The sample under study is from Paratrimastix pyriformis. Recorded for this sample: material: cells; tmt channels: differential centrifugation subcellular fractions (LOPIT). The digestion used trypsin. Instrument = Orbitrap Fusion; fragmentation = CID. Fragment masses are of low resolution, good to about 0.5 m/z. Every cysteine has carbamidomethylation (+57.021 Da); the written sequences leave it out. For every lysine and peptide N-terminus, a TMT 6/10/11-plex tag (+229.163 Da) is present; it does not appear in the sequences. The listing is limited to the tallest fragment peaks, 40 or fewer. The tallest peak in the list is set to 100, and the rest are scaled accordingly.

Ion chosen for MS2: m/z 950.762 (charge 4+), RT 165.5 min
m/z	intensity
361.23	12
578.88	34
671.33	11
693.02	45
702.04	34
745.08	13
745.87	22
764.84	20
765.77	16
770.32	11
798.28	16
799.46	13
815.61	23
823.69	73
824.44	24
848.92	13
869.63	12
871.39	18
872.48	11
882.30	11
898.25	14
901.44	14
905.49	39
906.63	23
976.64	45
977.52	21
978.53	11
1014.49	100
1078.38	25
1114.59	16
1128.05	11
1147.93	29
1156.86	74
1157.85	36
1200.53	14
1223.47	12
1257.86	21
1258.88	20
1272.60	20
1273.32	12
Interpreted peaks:
361.23: y2+ +WR
901.44: y8+
1156.86: y11+ +PSA
578.88: y11++
1257.86: y12+ +T
1014.49: y20++
1078.38: y21++ +Q
1128.05: y22++ +V
905.49: b7+
976.64: b8+ +A
702.04: b12++
823.69: b15++ +SGV
1272.60: b24++
906.63: b7+ isotope
977.52: b8+ isotope
1157.85: y11+ isotope
1258.88: y12+ isotope
Possible identities:
#1 GLFGTTVAPDTLSGVQPM[Oxidation]AGGQLVTPSASGALLVWR 90%
Calculated mass: 3799.0181 Da | Backbone bonds with an ion: 10 of 35 | From protein: Microtubule-associated protein (PAPYR_3485, A0ABQ8USV7) | Position in protein: 360-395 | Order not shown by the fragments: G1-V7, P9-L12, S13-G14, P17-V24, P26-A28, S29-V34, W35-R36